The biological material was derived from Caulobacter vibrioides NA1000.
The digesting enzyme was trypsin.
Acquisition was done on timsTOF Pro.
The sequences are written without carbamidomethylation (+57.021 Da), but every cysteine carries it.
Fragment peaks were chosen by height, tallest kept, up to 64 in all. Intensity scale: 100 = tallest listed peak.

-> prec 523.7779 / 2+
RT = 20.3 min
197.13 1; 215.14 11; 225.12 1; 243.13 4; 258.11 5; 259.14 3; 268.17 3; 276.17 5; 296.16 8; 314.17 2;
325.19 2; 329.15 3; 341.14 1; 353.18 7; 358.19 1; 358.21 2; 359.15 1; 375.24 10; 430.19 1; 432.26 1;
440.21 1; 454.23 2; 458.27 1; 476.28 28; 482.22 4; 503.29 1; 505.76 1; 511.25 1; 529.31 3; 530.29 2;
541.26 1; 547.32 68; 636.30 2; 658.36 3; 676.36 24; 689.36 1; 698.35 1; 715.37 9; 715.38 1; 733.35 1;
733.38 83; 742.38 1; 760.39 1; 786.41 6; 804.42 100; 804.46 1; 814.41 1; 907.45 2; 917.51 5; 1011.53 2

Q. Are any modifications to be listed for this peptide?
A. Nope.

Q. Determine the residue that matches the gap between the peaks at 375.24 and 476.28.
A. The peaks are 101.04 apart, matching threonine (T) with residue mass 101.05.

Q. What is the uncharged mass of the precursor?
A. 1045.541 Da, i.e. (m/z − 1.00728) × 2.

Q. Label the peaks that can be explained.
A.
| m/z | ion |
|---|---|
| 276.17 | y(2) +TR |
| 375.24 | y(3) +V |
| 476.28 | y(4) +T |
| 547.32 | y(5) +A |
| 676.36 | y(6) +E |
| 733.38 | y(7) +G |
| 804.42 | y(8) +A |
| 917.51 | y(9) +L |
| 243.13 | b(2) +EL |
| 314.17 | b(3) +A |
| 259.14 | y(2)-NH3 |
| 358.21 | y(3)-NH3 |
| 458.27 | y(4)-H2O |
| 529.31 | y(5)-H2O |
| 530.29 | y(5)-NH3 |
| 658.36 | y(6)-H2O |
| 715.38 | y(7)-H2O |
| 358.19 | y(7)-H2O 2+ |
| 786.41 | y(8)-H2O |
| 225.12 | b(2)-H2O |
| 296.16 | b(3)-H2O |
| 353.18 | b(4)-H2O |
| 482.22 | b(5)-H2O |
| 215.14 | a(2) |
| 258.11 | internal-AGE |
| 329.15 | internal-AGEA |
| 359.15 | internal-GEAT |

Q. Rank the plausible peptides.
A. ELAGEATVTR
Estimated confidence: secure
Not ruled out: none in contention

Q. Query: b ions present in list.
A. b2 and b3.